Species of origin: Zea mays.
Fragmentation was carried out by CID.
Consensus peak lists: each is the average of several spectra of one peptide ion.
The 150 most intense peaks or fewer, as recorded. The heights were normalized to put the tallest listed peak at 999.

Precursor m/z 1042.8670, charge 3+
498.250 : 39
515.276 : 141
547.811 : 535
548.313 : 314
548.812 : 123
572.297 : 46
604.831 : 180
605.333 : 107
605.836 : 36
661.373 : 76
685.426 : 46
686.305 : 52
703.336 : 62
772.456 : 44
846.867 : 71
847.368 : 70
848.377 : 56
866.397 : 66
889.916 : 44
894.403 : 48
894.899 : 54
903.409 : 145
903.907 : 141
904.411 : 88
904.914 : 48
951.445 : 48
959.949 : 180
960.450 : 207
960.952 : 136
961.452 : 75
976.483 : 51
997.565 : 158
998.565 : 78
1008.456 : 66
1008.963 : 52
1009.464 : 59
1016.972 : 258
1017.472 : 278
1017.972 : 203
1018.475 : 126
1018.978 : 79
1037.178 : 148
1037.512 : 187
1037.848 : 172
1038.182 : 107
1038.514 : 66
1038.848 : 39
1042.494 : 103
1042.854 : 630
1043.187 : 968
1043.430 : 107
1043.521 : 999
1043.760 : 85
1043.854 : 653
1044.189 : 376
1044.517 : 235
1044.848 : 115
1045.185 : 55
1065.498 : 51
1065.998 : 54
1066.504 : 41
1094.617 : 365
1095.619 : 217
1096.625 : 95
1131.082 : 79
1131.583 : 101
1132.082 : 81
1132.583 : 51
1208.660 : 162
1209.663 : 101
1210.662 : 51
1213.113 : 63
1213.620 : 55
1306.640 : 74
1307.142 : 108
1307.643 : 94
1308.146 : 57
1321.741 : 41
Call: SISNLGMYPVDHFC[+57.0215]AIINPPQSGILAVGR (high, 90%)
Bond coverage: 11 of 28
Interpreted peaks:
y7 685.43
y8 772.46
y10 997.57
y11 1094.62
y11^2 547.81
y12 1208.66
y12^2 604.83
y13 1321.74
y13^2 661.37
y21^2 1131.08
b5 515.28
b6 572.30
b7 703.34
b8 866.40
b15^2 846.87
b16^2 903.41
b17^2 959.95
b18^2 1016.97
b19^2 1065.50
b5-NH3 498.25
b7-NH3 686.31
b16-H2O^2 894.40
b17-NH3^2 951.45
b18-NH3^2 1008.46
precursor-NH3^3 1037.18
precursor^3 1042.85
y11^2 13C 548.31
y11^2 13C2 548.81
y12^2 13C 605.33
y12^2 13C2 605.84
b15^2 13C 847.37
b16-H2O^2 13C 894.90
b16^2 13C 903.91
b16^2 13C2 904.41
b16^2 13C3 904.91
b17^2 13C 960.45
b17^2 13C2 960.95
b17^2 13C3 961.45
y10 13C 998.57
b18-NH3^2 13C 1008.96
b18-NH3^2 13C2 1009.46
b18^2 13C 1017.47
b18^2 13C2 1017.97
b18^2 13C3 1018.48
precursor-NH3^3 13C 1037.51
precursor-NH3^3 13C2 1037.85
precursor-NH3^3 13C3 1038.18
precursor^3 13C 1043.19
precursor^3 13C2 1043.52
precursor^3 13C3 1043.85
b19^2 13C 1066.00
b19^2 13C2 1066.50
y11 13C 1095.62
y11 13C2 1096.63
y21^2 13C 1131.58
y21^2 13C2 1132.08
y21^2 13C3 1132.58
y12 13C 1209.66
y12 13C2 1210.66